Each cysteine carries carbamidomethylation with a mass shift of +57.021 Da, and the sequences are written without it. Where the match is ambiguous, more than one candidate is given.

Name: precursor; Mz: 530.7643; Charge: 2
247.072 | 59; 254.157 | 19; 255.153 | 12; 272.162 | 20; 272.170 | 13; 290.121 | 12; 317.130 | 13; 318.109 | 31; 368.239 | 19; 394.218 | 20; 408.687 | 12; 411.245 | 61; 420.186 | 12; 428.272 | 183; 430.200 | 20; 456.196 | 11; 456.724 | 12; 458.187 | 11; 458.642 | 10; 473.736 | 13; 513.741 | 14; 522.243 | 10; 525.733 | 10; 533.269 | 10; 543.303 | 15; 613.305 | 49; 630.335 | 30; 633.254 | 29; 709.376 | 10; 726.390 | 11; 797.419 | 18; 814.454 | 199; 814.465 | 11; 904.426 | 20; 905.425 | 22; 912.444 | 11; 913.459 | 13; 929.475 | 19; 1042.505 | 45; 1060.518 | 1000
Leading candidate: MN[Deamidated]ALSDPRR
Match confidence: 99%
Competing matches: nothing close
Molecular formula: C42H73N15O15S
Theoretical neutral mass: 1059.5131 Da
Mass error: +0.9 ppm
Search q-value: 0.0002
From protein: RagB/SusD domain protein (Fjoh_0404, A5FMX2)
Protein positions: 289-297
Fragment assignments: 1060.518 is p, 814.454 is y7, 428.272 is y3, 411.245 is y3-NH3, 247.072 is b2, 613.305 is y5-NH3, 318.109 is b3, 630.335 is y5, 633.254 is b6, 272.162 is int. ALS, 929.475 is y8, 797.419 is y7-NH3, 543.303 is y4, 290.121 is a3, 456.724 is y8-NH3++, 912.444 is y8-NH3, 726.390 is y6-NH3, 522.243 is p-NH3++

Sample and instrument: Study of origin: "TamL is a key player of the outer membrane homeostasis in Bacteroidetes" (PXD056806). Sample: Flavobacterium johnsoniae. Sample details: medium: CYE medium. Digestion protease: trypsin. The peptides were measured on timsTOF Pro.